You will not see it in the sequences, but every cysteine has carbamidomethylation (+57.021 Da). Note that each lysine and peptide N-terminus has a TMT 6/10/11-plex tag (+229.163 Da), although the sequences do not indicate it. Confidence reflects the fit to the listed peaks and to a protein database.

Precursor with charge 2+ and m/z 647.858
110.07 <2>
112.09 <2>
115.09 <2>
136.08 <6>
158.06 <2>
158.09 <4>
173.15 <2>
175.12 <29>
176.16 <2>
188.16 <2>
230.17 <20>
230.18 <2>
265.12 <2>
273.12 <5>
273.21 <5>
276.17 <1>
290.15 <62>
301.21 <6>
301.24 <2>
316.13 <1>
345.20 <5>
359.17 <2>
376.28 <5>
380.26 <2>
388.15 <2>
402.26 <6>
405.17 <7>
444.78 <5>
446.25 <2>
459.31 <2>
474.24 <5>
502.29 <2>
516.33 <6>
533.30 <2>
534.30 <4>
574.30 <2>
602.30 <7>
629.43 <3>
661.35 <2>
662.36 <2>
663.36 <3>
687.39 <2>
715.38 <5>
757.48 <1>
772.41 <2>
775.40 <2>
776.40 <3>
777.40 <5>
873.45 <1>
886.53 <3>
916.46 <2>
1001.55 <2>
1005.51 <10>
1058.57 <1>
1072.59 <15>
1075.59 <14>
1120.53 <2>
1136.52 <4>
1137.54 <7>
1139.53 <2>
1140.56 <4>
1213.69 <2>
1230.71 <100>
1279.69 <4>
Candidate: DEQLGM[+15.9949]K - 0.90
Chemical formula: C49[13C]8H97N11[15N]2O18S
Calculated monoisotopic mass: 1293.7004 Da
Intensity explained: 16%
Protein: Involucrin (IVL, P07476)
Location: 142-148
Organism: Homo sapiens
Annotation: 376.28 y1+, 345.20 b1+, 474.24 b2+, 602.30 b3+, 715.38 b4+, 772.41 b5+, 459.31 y2-CH4SO+, 516.33 y3-CH4SO+, 757.48 y5-CH4SO+, 886.53 y6-CH4SO+, 446.25 a2+, 574.30 a3+, 687.39 a4+, 230.17 tag ion

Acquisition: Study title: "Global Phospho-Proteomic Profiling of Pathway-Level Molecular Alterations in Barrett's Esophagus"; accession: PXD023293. The sample was prepared from Homo sapiens. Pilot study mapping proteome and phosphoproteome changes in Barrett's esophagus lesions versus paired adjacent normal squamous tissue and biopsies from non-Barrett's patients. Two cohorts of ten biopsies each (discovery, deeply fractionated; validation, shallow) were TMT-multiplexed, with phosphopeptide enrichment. Sample conditions: material: esophageal biopsy; multiplexed: Barrett's esophagus, paired adjacent normal and non-Barrett's control biopsies. Peptides were produced with trypsin as the protease. Measurements were performed with Q Exactive HF-X as the instrument. Where isotope peaks gave a fragment's charge, it was converted to its singly charged m/z.